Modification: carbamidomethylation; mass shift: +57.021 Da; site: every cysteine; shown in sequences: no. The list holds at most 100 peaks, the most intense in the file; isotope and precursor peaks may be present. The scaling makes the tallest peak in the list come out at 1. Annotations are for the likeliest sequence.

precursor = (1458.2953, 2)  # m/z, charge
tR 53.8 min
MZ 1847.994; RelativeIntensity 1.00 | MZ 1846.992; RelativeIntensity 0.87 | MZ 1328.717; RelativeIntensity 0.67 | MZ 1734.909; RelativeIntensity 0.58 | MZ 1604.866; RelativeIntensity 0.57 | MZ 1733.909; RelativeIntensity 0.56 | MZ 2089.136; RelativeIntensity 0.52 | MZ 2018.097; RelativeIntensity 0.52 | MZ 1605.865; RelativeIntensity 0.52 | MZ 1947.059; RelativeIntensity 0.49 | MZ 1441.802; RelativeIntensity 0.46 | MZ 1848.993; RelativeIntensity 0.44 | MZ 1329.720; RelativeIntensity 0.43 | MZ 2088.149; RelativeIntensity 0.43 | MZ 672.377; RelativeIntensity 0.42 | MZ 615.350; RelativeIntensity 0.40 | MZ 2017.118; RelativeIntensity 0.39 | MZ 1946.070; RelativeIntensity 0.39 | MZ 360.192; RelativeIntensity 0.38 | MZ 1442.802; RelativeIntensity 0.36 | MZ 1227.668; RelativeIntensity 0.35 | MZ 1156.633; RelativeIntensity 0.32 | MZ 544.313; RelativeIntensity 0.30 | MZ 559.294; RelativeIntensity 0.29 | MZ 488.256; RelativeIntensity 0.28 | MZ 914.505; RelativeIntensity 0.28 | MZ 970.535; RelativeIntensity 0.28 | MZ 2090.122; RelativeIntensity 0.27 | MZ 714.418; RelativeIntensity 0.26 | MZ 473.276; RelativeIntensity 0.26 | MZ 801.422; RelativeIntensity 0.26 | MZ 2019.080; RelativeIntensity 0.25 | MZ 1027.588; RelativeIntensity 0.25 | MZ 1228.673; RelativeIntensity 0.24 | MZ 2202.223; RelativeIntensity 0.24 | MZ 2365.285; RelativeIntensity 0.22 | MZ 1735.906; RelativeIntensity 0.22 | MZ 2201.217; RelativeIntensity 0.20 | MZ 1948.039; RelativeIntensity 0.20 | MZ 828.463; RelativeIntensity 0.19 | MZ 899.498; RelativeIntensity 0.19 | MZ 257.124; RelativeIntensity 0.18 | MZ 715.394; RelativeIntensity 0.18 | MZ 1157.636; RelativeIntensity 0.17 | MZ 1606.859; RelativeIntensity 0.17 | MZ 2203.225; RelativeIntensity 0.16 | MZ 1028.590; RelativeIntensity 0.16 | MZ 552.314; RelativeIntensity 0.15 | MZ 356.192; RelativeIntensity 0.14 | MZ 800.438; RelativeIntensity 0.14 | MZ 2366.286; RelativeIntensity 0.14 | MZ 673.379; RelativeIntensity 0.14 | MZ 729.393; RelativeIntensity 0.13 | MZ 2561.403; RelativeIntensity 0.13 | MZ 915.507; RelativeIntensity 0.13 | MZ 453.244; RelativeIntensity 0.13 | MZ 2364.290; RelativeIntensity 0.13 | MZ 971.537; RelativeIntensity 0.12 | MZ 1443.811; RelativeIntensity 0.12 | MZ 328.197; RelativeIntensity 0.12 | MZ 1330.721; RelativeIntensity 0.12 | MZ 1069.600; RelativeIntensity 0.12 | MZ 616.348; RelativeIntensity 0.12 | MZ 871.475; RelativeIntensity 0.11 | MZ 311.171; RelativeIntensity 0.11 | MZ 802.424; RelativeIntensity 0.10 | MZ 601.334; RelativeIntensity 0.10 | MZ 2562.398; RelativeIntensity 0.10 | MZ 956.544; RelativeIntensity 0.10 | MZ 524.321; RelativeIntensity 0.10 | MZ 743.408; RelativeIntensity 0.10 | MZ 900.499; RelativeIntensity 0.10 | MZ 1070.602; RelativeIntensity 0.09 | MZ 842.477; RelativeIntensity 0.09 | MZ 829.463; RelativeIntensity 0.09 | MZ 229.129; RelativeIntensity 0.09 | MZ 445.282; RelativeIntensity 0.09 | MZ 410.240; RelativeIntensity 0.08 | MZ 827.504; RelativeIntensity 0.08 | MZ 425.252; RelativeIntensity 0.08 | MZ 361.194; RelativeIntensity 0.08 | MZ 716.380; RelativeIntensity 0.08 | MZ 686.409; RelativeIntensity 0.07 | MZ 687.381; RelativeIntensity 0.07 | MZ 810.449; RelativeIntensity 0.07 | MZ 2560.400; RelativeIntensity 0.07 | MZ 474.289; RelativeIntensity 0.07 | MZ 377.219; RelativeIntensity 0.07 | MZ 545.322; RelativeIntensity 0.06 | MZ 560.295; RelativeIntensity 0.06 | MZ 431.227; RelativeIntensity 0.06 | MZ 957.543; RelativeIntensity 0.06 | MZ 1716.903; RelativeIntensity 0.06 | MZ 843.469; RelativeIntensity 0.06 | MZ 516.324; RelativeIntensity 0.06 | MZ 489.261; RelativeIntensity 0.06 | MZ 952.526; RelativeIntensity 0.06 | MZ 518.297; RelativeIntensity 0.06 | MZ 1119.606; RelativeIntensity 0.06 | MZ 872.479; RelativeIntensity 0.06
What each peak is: y5 488.26, y6 559.29, y7 672.38, y8 801.42, y9 914.51, y10 1027.59, y11 1156.63, y12 1227.67, y13 1328.72, y14 1441.80, y15 1604.87, y16 1733.91, y17 1846.99, y18 1946.07, y20 2088.15, y21 2201.22, y22 2364.29, y24 2560.40, b5 356.19, b6 453.24, b7 552.31, b9 828.46, b10 899.50, b11 970.54, b12 1069.60, y2-NH3 229.13, b9-H2O 810.45, b11-H2O 952.53, a5 328.20, a6 425.25, a7 524.32, int. NAA 257.12, int. PVY 360.19, int. APVY 431.23, int. PVYL 473.28, int. PVYLA 544.31, int. PVYLAA 615.35, int. PVY M+1 361.19, y5 M+1 489.26, y6 M+1 560.30, int. PVYLAA M+1 616.35, y7 M+1 673.38, y8 M+1 802.42, b9 M+1 829.46, b10 M+1 900.50, y9 M+1 915.51, b11 M+1 971.54, y10 M+1 1028.59, b12 M+1 1070.60, y11 M+1 1157.64, y12 M+1 1228.67, y13 M+1 1329.72, y13 M+2 1330.72, y14 M+1 1442.80, y14 M+2 1443.81, y15 M+1 1605.87, y15 M+2 1606.86, y16 M+1 1734.91, y16 M+2 1735.91, y17 M+1 1847.99, y17 M+2 1848.99, y18 M+1 1947.06, y20 M+1 2089.14, y20 M+2 2090.12, y21 M+1 2202.22, y21 M+2 2203.23, y22 M+1 2365.29, y22 M+2 2366.29, y24 M+1 2561.40, y24 M+2 2562.40
Possible identities:
1. VGAGAPVYLAAVLEYLTAEILELAGNAAR | confident
Molecular formula: C133H215N33O40
Calculated monoisotopic mass: 2914.5804 Da
Mass error: -1.5 ppm
Matched intensity: 83%
Neutral mass: 2914.576 Da
Order taken from the database: V1-A5, G25-R29

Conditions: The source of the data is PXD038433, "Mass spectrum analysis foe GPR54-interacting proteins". The sample is from Mus musculus. Sample details: strain: RAW264.7; material: macrophage cell line whole-cell lysate; time: 20 minutes; extract: anti-Gpr54 immunoprecipitation, on-bead tryptic digest. The digestion used trypsin. The instrument in this experiment was Q Exactive; ions were fragmented by HCD.